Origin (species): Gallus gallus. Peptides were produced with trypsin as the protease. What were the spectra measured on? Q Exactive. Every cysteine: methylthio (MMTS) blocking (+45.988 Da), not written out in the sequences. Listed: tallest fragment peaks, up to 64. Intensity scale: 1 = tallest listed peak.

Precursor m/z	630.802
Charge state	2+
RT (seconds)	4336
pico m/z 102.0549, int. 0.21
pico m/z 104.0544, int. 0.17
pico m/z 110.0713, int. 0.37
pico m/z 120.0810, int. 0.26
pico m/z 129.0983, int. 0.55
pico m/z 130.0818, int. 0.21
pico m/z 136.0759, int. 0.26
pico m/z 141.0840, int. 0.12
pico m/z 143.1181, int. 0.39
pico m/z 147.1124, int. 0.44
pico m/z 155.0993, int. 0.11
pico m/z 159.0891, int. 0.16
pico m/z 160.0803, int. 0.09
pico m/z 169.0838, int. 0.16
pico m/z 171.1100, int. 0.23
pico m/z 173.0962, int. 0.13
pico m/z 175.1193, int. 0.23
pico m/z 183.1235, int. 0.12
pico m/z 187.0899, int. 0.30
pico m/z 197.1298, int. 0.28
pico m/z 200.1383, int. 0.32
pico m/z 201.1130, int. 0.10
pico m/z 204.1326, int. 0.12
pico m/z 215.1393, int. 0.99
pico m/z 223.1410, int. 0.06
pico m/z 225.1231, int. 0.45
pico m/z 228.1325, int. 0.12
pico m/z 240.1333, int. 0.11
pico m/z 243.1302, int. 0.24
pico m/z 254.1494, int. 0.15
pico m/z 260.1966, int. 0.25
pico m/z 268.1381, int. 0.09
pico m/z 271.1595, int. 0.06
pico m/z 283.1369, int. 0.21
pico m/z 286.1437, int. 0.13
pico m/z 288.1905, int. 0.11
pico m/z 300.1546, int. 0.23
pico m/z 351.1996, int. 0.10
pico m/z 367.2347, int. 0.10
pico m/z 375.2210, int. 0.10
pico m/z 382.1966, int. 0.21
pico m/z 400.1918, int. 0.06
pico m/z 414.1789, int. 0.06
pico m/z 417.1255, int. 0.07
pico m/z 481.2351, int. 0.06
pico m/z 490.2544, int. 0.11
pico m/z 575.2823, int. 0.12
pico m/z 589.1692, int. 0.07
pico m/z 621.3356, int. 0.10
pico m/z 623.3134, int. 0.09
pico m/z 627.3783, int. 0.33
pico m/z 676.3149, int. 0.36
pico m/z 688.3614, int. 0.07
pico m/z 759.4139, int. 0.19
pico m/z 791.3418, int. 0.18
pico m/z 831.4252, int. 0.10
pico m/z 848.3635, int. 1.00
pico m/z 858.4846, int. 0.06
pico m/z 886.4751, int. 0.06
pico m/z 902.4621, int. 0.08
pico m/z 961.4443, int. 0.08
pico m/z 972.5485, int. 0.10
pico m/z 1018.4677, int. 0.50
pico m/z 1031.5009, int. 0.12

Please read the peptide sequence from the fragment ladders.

The precursor, m/z 630.802 with charge state 2+, has neutral mass 1259.589 Da.

From a start of water plus a proton (19.018), the y ions read from the C-terminal end:
y1 147.1124: +128.0946 = K
y2 260.1966: +113.0842 = L/I
y3 375.2210: +115.0244 = D
y4 490.2544: +115.0334 = D
y 676.3149: +186.0605 = possibly W, or A + D, or E + G (order not shown)
y 791.3418: +115.0269 = D
y 848.3635: +57.0217 = G
y 961.4443: +113.0808 = L/I
y 1018.4677: +57.0234 = G
From the final y ion to the whole peptide (MH+): 242.13 = possibly E + L/I, or K + N (order not shown)

b series, N-terminal residue first, counted from a proton (1.007):
b2 243.1302: +242.1229 = possibly E + L/I, or K + N (order not shown)
b3 300.1546: +57.0244 = G

What the steps support is (242.1229 Da)GLGD(186.0605 Da)DDLK; they leave the rest open. Leu and Ile weigh the same, so both are written L.

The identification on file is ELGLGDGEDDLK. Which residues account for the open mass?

The gap of 242.1229 is EL, calculated 242.127.
The gap of 186.0605 is GE, calculated 186.064.
The peptide's calculated mass is 1259.588 Da.

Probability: 99%
Peak labels:
848.36  y8
215.14  a2
1018.47  y10
225.12  b2-H2O
147.11  y1
676.31  y6
260.20  y2
243.13  b2
300.15  b3
102.05  a1
791.34  y7
228.13  int. GLG
490.25  y4
375.22  y3
961.44  y9
417.13  int. DGED